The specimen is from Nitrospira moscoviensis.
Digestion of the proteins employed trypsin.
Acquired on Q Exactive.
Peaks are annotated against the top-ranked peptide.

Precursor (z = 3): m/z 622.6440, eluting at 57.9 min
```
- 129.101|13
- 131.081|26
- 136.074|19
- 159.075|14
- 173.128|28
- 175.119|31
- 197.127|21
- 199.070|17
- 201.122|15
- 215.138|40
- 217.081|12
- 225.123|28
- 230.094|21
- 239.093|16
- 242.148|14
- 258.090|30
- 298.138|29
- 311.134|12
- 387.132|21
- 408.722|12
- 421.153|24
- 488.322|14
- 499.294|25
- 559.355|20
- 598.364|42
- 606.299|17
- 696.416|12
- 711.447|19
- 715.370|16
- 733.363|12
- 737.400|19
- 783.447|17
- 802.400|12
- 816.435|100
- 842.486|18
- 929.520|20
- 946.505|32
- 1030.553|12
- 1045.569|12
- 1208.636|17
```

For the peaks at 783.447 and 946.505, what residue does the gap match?
Between the peaks lies a gap of 163.058, matching tyrosine (Y), for which the residue mass is 163.063.

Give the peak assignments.
136.074 (imm Y), 175.119 (y1), 215.138 (a2), 225.123 (b2-H2O), 421.153 (internal-PC[+57.0215]Y), 488.322 (y4), 559.355 (y5), 696.416 (y6), 733.363 (y12²⁺), 783.447 (y7), 946.505 (y8), 1045.569 (y9), 1208.636 (y10)

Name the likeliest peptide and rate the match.
ELGTPC[+57.0215]YVYSHATLVR (99%)

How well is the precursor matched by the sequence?
Calculated m/z 622.6453 implies an error of -2.1 ppm.

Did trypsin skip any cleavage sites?
Zero missed sites.

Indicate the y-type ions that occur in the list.
y1, y4, y5, y6, y7, y8, y9, y10 and y12.